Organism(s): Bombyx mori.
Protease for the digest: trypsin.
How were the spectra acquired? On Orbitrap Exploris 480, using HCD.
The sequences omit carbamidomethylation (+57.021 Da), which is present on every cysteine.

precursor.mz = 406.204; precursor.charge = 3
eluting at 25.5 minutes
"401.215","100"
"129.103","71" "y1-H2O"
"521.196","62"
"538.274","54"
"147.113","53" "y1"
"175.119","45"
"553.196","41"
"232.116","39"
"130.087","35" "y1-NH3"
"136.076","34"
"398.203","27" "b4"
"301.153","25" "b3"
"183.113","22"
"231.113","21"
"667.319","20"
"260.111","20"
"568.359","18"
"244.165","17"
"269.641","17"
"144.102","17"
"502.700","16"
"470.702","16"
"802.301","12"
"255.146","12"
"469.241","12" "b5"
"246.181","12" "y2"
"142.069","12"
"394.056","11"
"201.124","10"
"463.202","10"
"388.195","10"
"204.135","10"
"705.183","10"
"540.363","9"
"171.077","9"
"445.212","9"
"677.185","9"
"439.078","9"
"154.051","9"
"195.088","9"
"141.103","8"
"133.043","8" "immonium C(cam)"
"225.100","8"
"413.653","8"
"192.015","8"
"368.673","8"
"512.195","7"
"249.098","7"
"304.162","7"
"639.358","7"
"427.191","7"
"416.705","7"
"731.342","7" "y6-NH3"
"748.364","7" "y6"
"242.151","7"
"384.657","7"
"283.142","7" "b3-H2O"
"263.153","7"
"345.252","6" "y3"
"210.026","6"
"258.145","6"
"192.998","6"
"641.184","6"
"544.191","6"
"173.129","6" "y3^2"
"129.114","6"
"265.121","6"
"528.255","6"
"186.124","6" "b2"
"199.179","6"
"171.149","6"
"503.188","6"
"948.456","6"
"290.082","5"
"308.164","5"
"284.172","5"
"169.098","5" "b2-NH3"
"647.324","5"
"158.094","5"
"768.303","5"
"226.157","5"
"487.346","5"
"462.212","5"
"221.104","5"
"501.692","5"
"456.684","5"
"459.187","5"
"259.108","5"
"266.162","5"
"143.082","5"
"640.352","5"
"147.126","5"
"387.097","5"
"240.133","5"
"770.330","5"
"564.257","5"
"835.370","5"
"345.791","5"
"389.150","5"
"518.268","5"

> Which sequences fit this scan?
KGDPANCEVVK, confident, 99%

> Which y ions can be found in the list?
y1, y2, y3 and y6.